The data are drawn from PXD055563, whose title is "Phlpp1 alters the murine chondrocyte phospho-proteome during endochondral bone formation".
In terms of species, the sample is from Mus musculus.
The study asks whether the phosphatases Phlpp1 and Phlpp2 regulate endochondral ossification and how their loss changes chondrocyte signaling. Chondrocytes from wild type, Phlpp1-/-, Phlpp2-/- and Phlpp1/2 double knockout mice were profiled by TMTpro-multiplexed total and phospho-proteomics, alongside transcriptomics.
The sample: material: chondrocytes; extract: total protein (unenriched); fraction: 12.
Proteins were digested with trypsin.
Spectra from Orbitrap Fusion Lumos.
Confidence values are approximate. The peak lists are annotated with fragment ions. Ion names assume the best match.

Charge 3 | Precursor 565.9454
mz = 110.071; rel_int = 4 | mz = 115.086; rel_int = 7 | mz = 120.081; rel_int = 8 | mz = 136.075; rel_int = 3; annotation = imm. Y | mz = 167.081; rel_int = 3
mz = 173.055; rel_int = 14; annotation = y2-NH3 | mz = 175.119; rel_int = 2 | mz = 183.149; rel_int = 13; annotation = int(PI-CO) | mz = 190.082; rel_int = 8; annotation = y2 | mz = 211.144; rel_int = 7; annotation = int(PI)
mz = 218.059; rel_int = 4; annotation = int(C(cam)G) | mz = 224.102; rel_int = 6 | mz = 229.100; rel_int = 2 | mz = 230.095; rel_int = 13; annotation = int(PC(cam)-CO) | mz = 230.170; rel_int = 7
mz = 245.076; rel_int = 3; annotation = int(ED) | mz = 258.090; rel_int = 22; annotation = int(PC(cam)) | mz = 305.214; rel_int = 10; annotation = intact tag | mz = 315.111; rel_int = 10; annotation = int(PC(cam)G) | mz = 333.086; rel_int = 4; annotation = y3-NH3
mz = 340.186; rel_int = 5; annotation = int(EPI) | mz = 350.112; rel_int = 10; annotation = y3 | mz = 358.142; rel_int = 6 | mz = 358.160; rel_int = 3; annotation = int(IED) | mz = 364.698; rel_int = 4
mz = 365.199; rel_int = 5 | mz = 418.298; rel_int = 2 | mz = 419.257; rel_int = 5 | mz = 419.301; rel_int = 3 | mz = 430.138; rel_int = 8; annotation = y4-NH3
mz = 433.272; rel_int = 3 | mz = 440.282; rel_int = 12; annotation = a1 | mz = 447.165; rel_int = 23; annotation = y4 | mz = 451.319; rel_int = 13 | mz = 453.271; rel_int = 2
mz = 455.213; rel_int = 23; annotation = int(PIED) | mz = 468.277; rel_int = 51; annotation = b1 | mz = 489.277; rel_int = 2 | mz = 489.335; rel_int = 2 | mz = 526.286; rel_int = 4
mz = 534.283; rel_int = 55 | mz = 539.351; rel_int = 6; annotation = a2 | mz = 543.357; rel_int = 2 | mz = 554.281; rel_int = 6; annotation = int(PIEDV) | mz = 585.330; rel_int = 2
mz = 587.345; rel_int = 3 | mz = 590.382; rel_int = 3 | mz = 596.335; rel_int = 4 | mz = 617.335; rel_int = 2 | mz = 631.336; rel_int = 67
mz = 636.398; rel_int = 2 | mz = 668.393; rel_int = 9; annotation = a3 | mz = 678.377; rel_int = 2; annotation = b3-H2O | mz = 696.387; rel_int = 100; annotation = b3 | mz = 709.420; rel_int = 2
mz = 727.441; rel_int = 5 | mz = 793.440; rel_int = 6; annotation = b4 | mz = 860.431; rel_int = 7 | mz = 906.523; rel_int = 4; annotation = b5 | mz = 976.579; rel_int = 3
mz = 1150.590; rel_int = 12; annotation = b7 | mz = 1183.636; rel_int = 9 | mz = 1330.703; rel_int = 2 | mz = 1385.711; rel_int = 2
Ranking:
1) (tmtpro)-YVEPIEDVPC(cam)GN (99%)
Intensity explained: 60%
Bonds covered: 8 of 11
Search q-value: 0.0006
Protein match: Elongation factor 2 (Eef2, P58252)
Termini: one end was not made by the enzyme
Residues the ladder does not order: V2-E3, E6-D7, G11-N12